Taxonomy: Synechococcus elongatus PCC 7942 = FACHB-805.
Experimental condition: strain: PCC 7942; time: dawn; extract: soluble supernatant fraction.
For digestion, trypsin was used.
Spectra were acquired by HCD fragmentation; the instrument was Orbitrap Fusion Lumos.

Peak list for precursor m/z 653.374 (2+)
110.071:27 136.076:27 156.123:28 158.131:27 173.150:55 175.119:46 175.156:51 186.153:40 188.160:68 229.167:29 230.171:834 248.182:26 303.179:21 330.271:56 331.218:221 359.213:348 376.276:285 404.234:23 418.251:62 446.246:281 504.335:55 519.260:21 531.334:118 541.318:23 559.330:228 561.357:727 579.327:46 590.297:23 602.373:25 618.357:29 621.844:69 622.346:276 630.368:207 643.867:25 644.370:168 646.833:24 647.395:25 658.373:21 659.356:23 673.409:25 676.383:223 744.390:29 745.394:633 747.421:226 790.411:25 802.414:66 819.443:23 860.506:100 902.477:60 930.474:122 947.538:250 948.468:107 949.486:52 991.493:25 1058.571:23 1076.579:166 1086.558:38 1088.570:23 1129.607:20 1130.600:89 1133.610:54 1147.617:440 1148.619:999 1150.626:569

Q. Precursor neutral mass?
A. Result 1304.733 Da; calc: (m/z − 1.00728) × 2.

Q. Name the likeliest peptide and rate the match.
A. [TMT6plex]-ESLADGQK[TMT6plex] [99%]

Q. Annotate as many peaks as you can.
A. y(1) 376.276; y(2) 504.335; y(3) 561.357; y(4) 676.383; y(5) 747.421; y(6) 860.506; y(7) 947.538; b(1) 359.213; b(2) 446.246; b(3) 559.330; b(4) 630.368; b(5) 745.394; b(6) 802.414; b(7) 930.474; y(4)-18 658.373; y(4)-17 659.356; b(3)-18 541.318; a(1) 331.218; a(2) 418.251; a(3) 531.334; a(4) 602.373; a(7) 902.477; prec-18(2+) 644.370; tag ion 230.171